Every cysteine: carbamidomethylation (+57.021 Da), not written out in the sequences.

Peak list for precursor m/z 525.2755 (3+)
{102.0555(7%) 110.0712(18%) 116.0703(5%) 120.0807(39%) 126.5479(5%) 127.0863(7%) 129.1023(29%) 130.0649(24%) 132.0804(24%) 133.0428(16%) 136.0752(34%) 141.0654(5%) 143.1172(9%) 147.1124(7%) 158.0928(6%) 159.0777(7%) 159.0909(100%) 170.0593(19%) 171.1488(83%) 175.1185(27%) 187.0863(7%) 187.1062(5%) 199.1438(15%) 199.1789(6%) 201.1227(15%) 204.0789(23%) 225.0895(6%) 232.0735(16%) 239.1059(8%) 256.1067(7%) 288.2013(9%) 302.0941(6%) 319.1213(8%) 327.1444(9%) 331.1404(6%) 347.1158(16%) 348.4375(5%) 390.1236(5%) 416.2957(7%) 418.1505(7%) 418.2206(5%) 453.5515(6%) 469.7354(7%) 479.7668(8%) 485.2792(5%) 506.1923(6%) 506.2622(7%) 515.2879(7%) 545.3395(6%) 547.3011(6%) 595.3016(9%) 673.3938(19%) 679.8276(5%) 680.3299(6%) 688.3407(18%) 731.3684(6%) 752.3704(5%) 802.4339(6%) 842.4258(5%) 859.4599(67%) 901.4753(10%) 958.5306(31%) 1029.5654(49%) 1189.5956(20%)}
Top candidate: VVWCAVGEQELRK
Reliability: 0.99
Other candidates: none close
Mods: only the fixed ones | Chemical formula: C69H112N20O20S | Mass error: -2.3 ppm | Share of listed intensity explained: 61% | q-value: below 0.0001 | Measured neutral mass: 1572.805 Da
Peaks accounted for:
{102.0555(7%)[imm. E] 110.0712(18%)[?] 116.0703(5%)[?] 120.0807(39%)[?] 126.5479(5%)[?] 127.0863(7%)[?] 129.1023(29%)[y1-H2O] 130.0649(24%)[?] 132.0804(24%)[?] 133.0428(16%)[imm. C(cam)] 136.0752(34%)[?] 141.0654(5%)[?] 143.1172(9%)[?] 147.1124(7%)[y1] 158.0928(6%)[?] 159.0777(7%)[?] 159.0909(100%)[imm. W] 170.0593(19%)[?] 171.1488(83%)[a2] 175.1185(27%)[?] 187.0863(7%)[?] 187.1062(5%)[?] 199.1438(15%)[b2] 199.1789(6%)[?] 201.1227(15%)[?] 204.0789(23%)[internal CA-CO] 225.0895(6%)[?] 232.0735(16%)[internal CA] 239.1059(8%)[?] 256.1067(7%)[?] 288.2013(9%)[?] 302.0941(6%)[?] 319.1213(8%)[internal WC-CO] 327.1444(9%)[?] 331.1404(6%)[internal CAV] 347.1158(16%)[internal WC] 348.4375(5%)[?] 390.1236(5%)[?] 416.2957(7%)[y3] 418.1505(7%)[internal WCA] 418.2206(5%)[?] 453.5515(6%)[?] 469.7354(7%)[?] 479.7668(8%)[y8 2+] 485.2792(5%)[?] 506.1923(6%)[?] 506.2622(7%)[?] 515.2879(7%)[y9 2+] 545.3395(6%)[y4] 547.3011(6%)[?] 595.3016(9%)[y10 2+] 673.3938(19%)[y5] 679.8276(5%)[y11-NH3 2+] 680.3299(6%)[y11-NH3 2+ 13C] 688.3407(18%)[y11 2+] 731.3684(6%)[?] 752.3704(5%)[?] 802.4339(6%)[y6] 842.4258(5%)[y7-NH3] 859.4599(67%)[y7] 901.4753(10%)[?] 958.5306(31%)[y8] 1029.5654(49%)[y9] 1189.5956(20%)[y10]}

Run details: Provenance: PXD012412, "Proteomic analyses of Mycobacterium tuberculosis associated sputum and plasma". Species listed for the study: Mycobacterium tuberculosis and Homo sapiens. Proteins digested by filter-aided sample preparation (FASP) with trypsin; shotgun LC-MS/MS on an Ultimate 3000 nano-LC coupled to a Q Exactive mass spectrometer, data-dependent acquisition. Proteolysis was carried out with trypsin. The instrument was Q Exactive, and the fragmentation method was HCD.